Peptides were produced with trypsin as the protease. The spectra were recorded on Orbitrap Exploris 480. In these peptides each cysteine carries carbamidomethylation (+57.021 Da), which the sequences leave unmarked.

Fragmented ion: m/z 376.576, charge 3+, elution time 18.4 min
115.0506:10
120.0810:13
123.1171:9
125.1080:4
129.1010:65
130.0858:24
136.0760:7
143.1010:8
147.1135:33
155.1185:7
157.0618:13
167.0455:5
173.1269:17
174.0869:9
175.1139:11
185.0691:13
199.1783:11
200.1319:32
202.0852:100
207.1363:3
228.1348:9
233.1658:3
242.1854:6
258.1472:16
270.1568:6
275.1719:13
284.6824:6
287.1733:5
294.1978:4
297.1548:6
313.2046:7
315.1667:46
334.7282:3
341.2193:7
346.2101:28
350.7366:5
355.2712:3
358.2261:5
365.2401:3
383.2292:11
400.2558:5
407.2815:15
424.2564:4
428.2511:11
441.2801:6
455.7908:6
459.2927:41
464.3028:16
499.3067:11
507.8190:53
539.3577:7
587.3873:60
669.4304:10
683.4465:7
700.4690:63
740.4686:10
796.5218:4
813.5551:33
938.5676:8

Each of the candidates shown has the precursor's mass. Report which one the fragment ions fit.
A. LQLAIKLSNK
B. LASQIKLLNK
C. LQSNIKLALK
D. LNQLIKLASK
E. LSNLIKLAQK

Answer: E
Per candidate, the matched b and y ions number 3 for A, 2 for B, 2 for C, 3 for D and 15 for E.

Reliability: 99%
Peak assignments:
y1: 147.1135
y2: 275.1719
y3: 346.2101
y4: 459.2927
y5: 587.3873
y5++: 294.1978
y6: 700.4690
y6++: 350.7366
y7: 813.5551
y7++: 407.2815
y8++: 464.3028
y9++: 507.8190
b3: 315.1667
b4: 428.2511
b6: 669.4304
y1-H2O: 129.1010
y1-NH3: 130.0858
y2-NH3: 258.1472
y4-H2O: 441.2801
y6-NH3: 683.4465
y7-NH3: 796.5218
y8-NH3++: 455.7908
y9-NH3++: 499.3067
b3-H2O: 297.1548
a2: 173.1269
a3: 287.1733
a4: 400.2558
NL internal: 228.1348
IK internal: 242.1854
NLI internal: 341.2193
LIK internal: 355.2712